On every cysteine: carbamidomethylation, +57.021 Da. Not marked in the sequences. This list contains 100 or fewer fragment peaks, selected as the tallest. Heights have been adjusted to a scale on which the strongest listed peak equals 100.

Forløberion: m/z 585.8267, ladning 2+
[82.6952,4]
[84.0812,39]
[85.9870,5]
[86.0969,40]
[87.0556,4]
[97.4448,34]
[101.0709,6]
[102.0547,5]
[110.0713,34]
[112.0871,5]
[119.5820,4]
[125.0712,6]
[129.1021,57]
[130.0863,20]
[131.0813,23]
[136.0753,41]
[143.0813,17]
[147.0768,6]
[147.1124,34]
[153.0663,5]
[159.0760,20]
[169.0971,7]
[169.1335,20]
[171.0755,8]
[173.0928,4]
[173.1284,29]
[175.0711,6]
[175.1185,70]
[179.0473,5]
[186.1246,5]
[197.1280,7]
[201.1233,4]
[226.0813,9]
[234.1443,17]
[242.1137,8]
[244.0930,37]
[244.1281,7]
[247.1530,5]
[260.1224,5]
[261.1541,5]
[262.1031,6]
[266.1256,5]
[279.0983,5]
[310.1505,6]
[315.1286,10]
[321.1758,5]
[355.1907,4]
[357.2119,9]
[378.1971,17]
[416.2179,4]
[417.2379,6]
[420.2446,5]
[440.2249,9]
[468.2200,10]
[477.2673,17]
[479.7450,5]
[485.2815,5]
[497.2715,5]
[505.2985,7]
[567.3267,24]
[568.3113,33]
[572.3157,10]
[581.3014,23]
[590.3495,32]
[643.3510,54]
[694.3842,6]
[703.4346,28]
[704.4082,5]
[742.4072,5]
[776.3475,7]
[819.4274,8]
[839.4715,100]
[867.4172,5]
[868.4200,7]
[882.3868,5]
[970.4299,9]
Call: SATAHIIVGSSK (0.99)
Monoisotopic mass: 1169.6404 Da; Mass error: -1.4 ppm; Bonds covered: 9 of 11; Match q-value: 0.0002; Source protein: Phosphatidylinositol-3-phosphate phosphatase MTMR7 (Mtmr7, Q9Z2C9); Residues: 170-181; Precursor neutral mass: 1169.639 Da; Residues whose order the peaks leave open: S1-A2, A4-H5
Marked peaks:
147.11  y(1)
234.14  y(2)
321.18  y(3)
378.20  y(4)
477.27  y(5)
590.35  y(6)
703.43  y(7)
159.08  b(2)
260.12  b(3)
468.22  b(5)
581.30  b(6)
694.38  b(7)
129.10  y(1)-18
130.09  y(1)-17
242.11  b(3)-18
131.08  a(2)
440.22  a(5)
244.13  internal-ATA
310.15  internal-TAH
357.21  internal-IVGS
84.08  imm K-17
86.10  imm L/I
110.07  imm H

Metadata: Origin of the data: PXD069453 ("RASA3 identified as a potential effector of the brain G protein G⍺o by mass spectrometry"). organism=Mus musculus. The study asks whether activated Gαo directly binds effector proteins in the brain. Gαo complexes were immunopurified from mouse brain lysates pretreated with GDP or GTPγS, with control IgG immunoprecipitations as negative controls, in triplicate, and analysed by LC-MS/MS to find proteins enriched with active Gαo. The sample: material: whole brain lysate immunoprecipitate; treatment: control IgG IP; extract: gel plug in-gel tryptic digest. Protease: trypsin. The instrument in this experiment was Q Exactive Plus; ions were fragmented by HCD.